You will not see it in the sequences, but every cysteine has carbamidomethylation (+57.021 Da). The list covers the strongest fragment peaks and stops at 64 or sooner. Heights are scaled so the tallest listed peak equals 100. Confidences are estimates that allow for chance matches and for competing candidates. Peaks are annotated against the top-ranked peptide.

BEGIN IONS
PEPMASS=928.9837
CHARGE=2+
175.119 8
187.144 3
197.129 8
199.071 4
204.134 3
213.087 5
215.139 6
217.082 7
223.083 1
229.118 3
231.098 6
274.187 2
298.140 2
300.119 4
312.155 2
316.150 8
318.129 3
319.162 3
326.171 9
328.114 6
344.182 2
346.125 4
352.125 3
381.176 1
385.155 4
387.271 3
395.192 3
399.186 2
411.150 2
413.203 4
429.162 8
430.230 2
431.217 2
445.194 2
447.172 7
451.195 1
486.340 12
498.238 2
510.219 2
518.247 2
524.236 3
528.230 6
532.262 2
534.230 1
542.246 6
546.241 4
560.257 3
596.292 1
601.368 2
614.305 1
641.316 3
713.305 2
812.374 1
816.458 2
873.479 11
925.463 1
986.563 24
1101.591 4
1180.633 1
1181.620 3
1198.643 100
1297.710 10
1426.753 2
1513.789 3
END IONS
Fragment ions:
* 1198.643 = y11
* 986.563 = y9
* 486.340 = y4
* 873.479 = y8
* 1297.710 = y12
* 326.171 = b3-H2O
* 197.129 = b2-H2O
* 316.150 = int. SEV
* 175.119 = y1
* 217.082 = int. ES
* 447.172 = int. TESE
* 215.139 = b2
* 328.114 = int. ESE-H2O
* 542.246 = b5-H2O
* 231.098 = int. TE
* 213.087 = int. PD
* 1101.591 = y10
* 413.203 = b4-H2O
* 300.119 = int. TES-H2O
* 346.125 = int. ESE
* 199.071 = int. ES-H2O
* 560.257 = b5
* 387.271 = y3
* 318.129 = int. TES
* 187.144 = a2
* 1513.789 = y14
* 229.118 = int. EV
* 1181.620 = y11-NH3
* 641.316 = b6-H2O
* 816.458 = y7
* 344.182 = b3
* 1426.753 = y13
* 312.155 = int. VPD
* 298.140 = int. SEV-H2O
* 431.217 = b4
* 601.368 = y5
* 445.194 = int. ESEV
* 274.187 = y2
* 532.262 = a5
* 1180.633 = y11-H2O
Candidate: ITESEVPDLGSQDVLVR, 0.99
Formula: C79H133N21O30 | Mass error: +0.1 ppm

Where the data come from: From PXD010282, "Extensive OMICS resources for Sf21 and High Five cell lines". Species listed for the study: Spodoptera frugiperda and Trichoplusia ni. Experimental condition: strain: Sf21; material: cells; extract: tryptic peptides, high pH reversed-phase prefractionated; method: MaxQuant Andromeda peak list, HCD FTMS. Peptides were generated by digestion with trypsin. Fragments with a clear isotope pattern were recalculated as singly charged ions.